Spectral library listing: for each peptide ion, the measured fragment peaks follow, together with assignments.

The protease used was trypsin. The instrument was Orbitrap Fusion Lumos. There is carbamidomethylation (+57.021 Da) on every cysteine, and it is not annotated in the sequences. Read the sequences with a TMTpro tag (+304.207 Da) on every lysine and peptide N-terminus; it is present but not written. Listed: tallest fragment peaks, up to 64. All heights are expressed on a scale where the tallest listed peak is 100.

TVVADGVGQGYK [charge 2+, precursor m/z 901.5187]
(226.817 : 24)
(226.833 : 7)
(230.170 : 15)
(233.179 : 12)
(305.215 : 18) [intact tag]
(362.237 : 5)
(378.268 : 7) [a1+]
(388.253 : 4)
(388.289 : 6)
(406.262 : 61) [b1+]
(450.318 : 3)
(451.320 : 56) [y1+]
(477.336 : 13) [a2+]
(487.321 : 8) [b2-H2O+]
(504.328 : 3)
(505.331 : 65) [b2+]
(576.403 : 10) [a3+]
(604.399 : 78) [b3+]
(614.384 : 24) [y2+]
(671.406 : 61) [y3+]
(675.436 : 35) [b4+]
(695.346 : 7)
(699.354 : 4)
(782.438 : 6) [y4-NH3+]
(785.431 : 4)
(790.462 : 88) [b5+]
(799.463 : 14) [y4+]
(847.484 : 41) [b6+]
(851.437 : 12)
(855.450 : 6)
(856.484 : 76) [y5+]
(892.512 : 24) [precursor-H2O++]
(918.559 : 16) [a7+]
(946.552 : 46) [b7+]
(955.558 : 9) [y6+]
(966.467 : 5)
(994.568 : 4)
(995.550 : 5) [y7-NH3+]
(1003.576 : 17) [b8+]
(1012.574 : 97) [y7+]
(1020.601 : 9)
(1037.503 : 6)
(1103.632 : 5) [a9+]
(1109.591 : 4) [y8-H2O+]
(1127.600 : 25) [y8+]
(1131.634 : 23) [b9+]
(1188.652 : 14) [b10+]
(1198.637 : 48) [y9+]
(1297.710 : 24) [y10+]
(1323.719 : 6) [a11+]
(1351.720 : 12) [b11+]
(1369.719 : 4)
(1396.774 : 15) [y11+]
(1479.769 : 3)
(1481.749 : 3)
(1497.819 : 10)
(1569.860 : 10)
(1572.866 : 6)
(1622.885 : 12)
(1623.877 : 13)
(1628.909 : 5)
(1640.896 : 100)
(1644.899 : 57)
(1646.910 : 33)
Confidence: 0.99

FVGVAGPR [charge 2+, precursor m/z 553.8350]
(212.139 : 1)
(215.113 : 2)
(226.810 : 2)
(226.825 : 18)
(230.171 : 6)
(233.182 : 1)
(239.095 : 1)
(255.145 : 11) [y2-NH3+]
(260.228 : 1)
(272.172 : 3) [y2+]
(301.058 : 2)
(305.214 : 4) [intact tag]
(312.166 : 15) [y3-NH3+]
(323.225 : 2)
(329.193 : 3) [y3+]
(347.386 : 1)
(355.070 : 3)
(357.067 : 5)
(358.209 : 2)
(383.203 : 8) [y4-NH3+]
(400.228 : 4) [y4+]
(424.287 : 3) [a1+]
(451.320 : 5)
(452.283 : 9) [b1+]
(475.230 : 1)
(499.298 : 2) [y5+]
(522.316 : 2)
(532.822 : 3)
(533.317 : 1)
(546.307 : 2)
(551.351 : 5) [b2+]
(556.318 : 5) [y6+]
(580.363 : 2)
(608.371 : 17) [b3+]
(623.358 : 2)
(638.363 : 1) [y7-NH3+]
(655.387 : 7) [y7+]
(679.446 : 6) [a4+]
(693.444 : 1)
(707.442 : 16) [b4+]
(745.302 : 1)
(778.480 : 10) [b5+]
(802.454 : 3)
(807.508 : 1) [a6+]
(835.499 : 8) [b6+]
(874.488 : 6)
(877.497 : 7)
(928.500 : 12)
(934.519 : 8)
(945.526 : 100)
(949.533 : 43)
(951.544 : 74)
(973.524 : 7)
(980.540 : 8)
Confidence: 0.99